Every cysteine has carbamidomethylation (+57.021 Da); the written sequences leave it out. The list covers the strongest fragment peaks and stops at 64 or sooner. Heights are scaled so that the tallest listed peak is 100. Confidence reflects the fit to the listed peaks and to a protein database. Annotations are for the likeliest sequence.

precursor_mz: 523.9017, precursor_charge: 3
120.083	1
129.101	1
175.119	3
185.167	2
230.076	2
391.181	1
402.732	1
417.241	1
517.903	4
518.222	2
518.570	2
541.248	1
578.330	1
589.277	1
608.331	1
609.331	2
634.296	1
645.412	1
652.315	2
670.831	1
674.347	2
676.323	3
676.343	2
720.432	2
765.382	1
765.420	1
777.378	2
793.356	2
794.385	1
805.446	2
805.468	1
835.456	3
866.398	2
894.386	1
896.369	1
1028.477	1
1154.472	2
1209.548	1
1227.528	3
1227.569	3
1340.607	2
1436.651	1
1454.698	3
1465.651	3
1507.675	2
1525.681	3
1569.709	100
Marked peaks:
175.119	y1+
230.076	b2+
417.241	y3+
517.903	precursor-H2O+++
518.222	precursor-NH3+++
608.331	b6-H2O+
609.331	b6-NH3+
670.831	y12++
676.323	y6+
777.378	y7+
793.356	b7+
866.398	a8+
894.386	b8+
1209.548	y11-H2O+
1227.569	y11+
1436.651	y13-H2O+
1454.698	y13+
1569.709	precursor+
Proposed sequence: DNLGIIETSGDIER with a calcium ion in place of two protons (+37.947 Da); the site is not settled
Chance of being right: 0.90
Neutral mass: 1568.683 Da

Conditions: The study's record names Pan troglodytes and Pongo pygmaeus. The sample: material: sperm cells. Digestion: trypsin. Measurements were performed with Orbitrap Fusion as the instrument.